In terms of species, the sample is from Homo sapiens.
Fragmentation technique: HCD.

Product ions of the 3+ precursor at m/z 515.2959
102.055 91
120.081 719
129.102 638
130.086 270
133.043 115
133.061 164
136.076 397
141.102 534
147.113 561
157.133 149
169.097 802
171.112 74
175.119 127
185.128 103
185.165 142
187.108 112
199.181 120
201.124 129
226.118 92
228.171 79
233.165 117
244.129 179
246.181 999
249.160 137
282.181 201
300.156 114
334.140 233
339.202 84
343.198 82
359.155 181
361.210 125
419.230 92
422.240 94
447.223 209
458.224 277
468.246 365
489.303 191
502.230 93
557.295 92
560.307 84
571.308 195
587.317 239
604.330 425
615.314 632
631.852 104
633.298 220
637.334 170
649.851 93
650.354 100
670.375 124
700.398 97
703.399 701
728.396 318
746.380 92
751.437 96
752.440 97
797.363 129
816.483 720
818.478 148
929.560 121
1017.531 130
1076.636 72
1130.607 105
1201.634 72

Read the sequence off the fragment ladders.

In neutral form, the 3+ precursor at m/z 515.2959 has a mass of 1542.866 Da.

y series, reading in from the C-terminus, initial value water plus a proton (19.018):
y1 147.113: +128.095 = K
y2 246.181: +99.068 = V
y3 361.210: +115.029 = D
y4 489.303: +128.093 = K
y5 604.330: +115.027 = D
y6 703.399: +99.069 = V
y7 816.483: +113.084 = L/I
y8 929.560: +113.077 = L/I
y9 1076.636: +147.076 = F
Intact peptide (MH+) less the final y ion: 467.24 = residues not identified by this step

We read the b series from the N-terminus, starting from a proton (1.007):
b2 169.097: +168.090 = perhaps A + P (order unknown)
b3 282.181: +113.084 = L/I
b4 339.202: +57.021 = G
b5 468.246: +129.044 = E
b6 615.314: +147.068 = F
b7 728.396: +113.082 = L/I

Reading, N- to C-terminus: (168.090 Da)LGEFLLVDKDVK (unresolved stretches are given as masses). Mass does not tell L from I, so L stands for either.

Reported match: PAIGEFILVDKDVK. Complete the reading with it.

Gap 168.090 -> PA (168.090)
The peptide's calculated mass is 1542.866 Da.

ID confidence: very high
Ion assignments: 246.181 = y2, 169.097 = b2, 816.483 = y7, 120.081 = immonium F, 703.399 = y6, 129.102 = y1-H2O, 615.314 = b6, 147.113 = y1, 141.102 = a2, 604.330 = y5, 468.246 = b5, 728.396 = b7, 458.224 = int(VDKD), 130.086 = y1-NH3, 587.317 = a6, 334.140 = int(GEF), 447.223 = int(IGEF), 282.181 = b3, 489.303 = y4, 359.155 = int(DKD), 244.129 = int(DK), 157.133 = int(AI-CO), 361.210 = y3, 929.560 = y8, 300.156 = int(IGE), 631.852 = y11++, 185.128 = int(AI), 650.354 = b12++ 13C, 700.398 = a7, 649.851 = b12++, 102.055 = immonium E, 339.202 = b4, 343.198 = y3-H2O, 228.171 = y2-H2O, 171.112 = int(IG), 1076.636 = y9